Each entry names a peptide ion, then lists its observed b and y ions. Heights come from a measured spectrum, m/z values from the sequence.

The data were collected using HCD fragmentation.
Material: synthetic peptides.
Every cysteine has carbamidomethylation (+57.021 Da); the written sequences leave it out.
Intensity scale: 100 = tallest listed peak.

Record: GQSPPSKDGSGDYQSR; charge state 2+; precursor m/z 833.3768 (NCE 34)
175.119 3 y1
186.087 13 b2
262.151 2 y2
273.119 9 b3
370.172 1 b4
390.210 1 y3
467.225 1 b5
553.273 22 y4
556.752 4 y10²⁺
557.244 1 b12²⁺
600.268 4 y11²⁺
648.794 20 y12²⁺
668.300 1 y5
697.321 100 y13²⁺
725.321 3 y6
740.837 14 y14²⁺
797.379 2 b8
804.866 1 y15²⁺
812.353 3 y7
854.400 1 b9
869.375 30 y8
984.402 24 y9
1112.497 6 y10
1113.481 4 b12
1199.529 8 y11
1296.582 24 y12
1393.634 9 y13
1480.666 3 y14

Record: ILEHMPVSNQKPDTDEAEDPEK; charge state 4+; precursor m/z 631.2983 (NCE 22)
147.113 5 y1
227.175 8 b2
344.661 26 y6²⁺
361.189 6 b6²⁺
373.208 39 y3
410.723 11 b7²⁺
488.235 24 y4
511.260 6 b9²⁺
569.279 33 b15³⁺
612.293 39 b16³⁺
617.278 68 y5
624.317 27 b5
633.625 6 y17³⁺
635.972 10 b17³⁺
677.305 7 y18³⁺
688.315 72 y6
766.006 42 y20³⁺
795.901 9 b14²⁺
803.701 28 y21³⁺
808.358 27 y14²⁺
817.357 25 y7
820.439 18 b7
851.874 100 y15²⁺
853.414 83 b15²⁺
917.936 59 b16²⁺
932.384 10 y8
949.934 6 y17²⁺
953.454 8 b17²⁺

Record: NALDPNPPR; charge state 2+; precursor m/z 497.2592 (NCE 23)
175.119 2 y1
186.087 47 b2
272.172 2 y2
290.664 15 y5²⁺
299.171 32 b3
348.177 3 y6²⁺
369.224 11 y3
404.719 5 y7²⁺
414.198 25 b4
440.238 3 y8²⁺
483.267 2 y4
580.320 100 y5
625.294 3 b6
695.347 76 y6
808.431 71 y7
879.468 2 y8

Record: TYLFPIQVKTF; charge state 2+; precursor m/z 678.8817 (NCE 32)
166.086 5 y1
265.118 100 b2
267.134 6 y2
378.202 42 b3
395.229 14 y3
416.750 14 y7²⁺
490.284 4 y8²⁺
494.297 8 y4
525.271 3 b4
622.356 9 y5
735.440 4 y6
832.493 46 y7
962.535 2 b8
979.561 22 y8
1092.645 10 y9

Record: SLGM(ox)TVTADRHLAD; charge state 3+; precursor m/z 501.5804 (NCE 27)
134.045 4 y1
201.123 23 b2
205.082 4 y2
258.145 3 b3
306.167 1 y5²⁺
318.166 3 y3
405.180 2 b4
449.723 4 y8²⁺
455.225 1 y4
499.257 4 y9²⁺
506.228 1 b5
549.781 28 y10²⁺
593.288 4 b11²⁺
611.326 5 y5
623.298 8 y11²⁺
651.809 100 y12²⁺
685.348 1 b13²⁺
708.351 2 y13²⁺
726.353 4 y6
797.390 6 y7
898.438 17 y8
997.506 5 y9
1098.554 6 y10

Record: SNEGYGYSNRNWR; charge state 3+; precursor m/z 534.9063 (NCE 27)
175.119 4 y1
202.082 26 b2
331.125 6 b3
416.712 5 y6²⁺
498.244 10 y7²⁺
526.755 83 y8²⁺
608.286 37 y9²⁺
636.797 100 y10²⁺
701.318 99 y11²⁺
758.340 6 y12²⁺

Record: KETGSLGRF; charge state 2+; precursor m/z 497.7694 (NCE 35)
166.086 46 y1
258.145 20 b2
322.187 2 y2
359.193 6 b3
379.209 12 y3
415.230 9 b8²⁺
416.214 4 b4
492.293 7 y4
579.325 14 y5
616.330 2 b6
636.346 31 y6
673.352 1 b7
737.394 100 y7
866.437 66 y8

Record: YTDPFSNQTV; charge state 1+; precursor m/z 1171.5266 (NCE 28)
347.193 8 y3
380.145 14 b3
461.235 9 y4
477.198 7 b4
548.267 13 y5
624.266 26 b5
711.298 35 b6
792.389 100 y7
825.341 48 b7
907.416 13 y8
953.400 53 b8
1054.448 22 b9

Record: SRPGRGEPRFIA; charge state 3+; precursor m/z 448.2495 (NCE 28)
203.139 1 y2
244.140 9 b2
277.662 12 b5²⁺
302.184 2 y5²⁺
306.172 3 b6²⁺
370.694 56 b7²⁺
550.304 100 y10²⁺
603.361 36 y5
627.347 2 b11²⁺
789.425 5 y7

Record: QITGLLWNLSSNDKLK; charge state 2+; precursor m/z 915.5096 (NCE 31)
147.113 8 y1
242.150 28 b2
260.197 12 y2
343.198 9 b3
388.292 15 y3
400.219 21 b4
503.319 6 y4
513.303 29 b5
602.820 8 y10²⁺
617.362 8 y5
626.387 12 b6
659.362 8 y11²⁺
704.394 18 y6
715.904 2 y12²⁺
744.414 3 y13²⁺
791.426 48 y7
794.938 27 y14²⁺
812.466 3 b7
851.480 3 y15²⁺
904.510 31 y8
1018.553 69 y9
1204.632 100 y10
1317.716 54 y11
1430.800 6 y12
1487.822 17 y13
1588.869 22 y14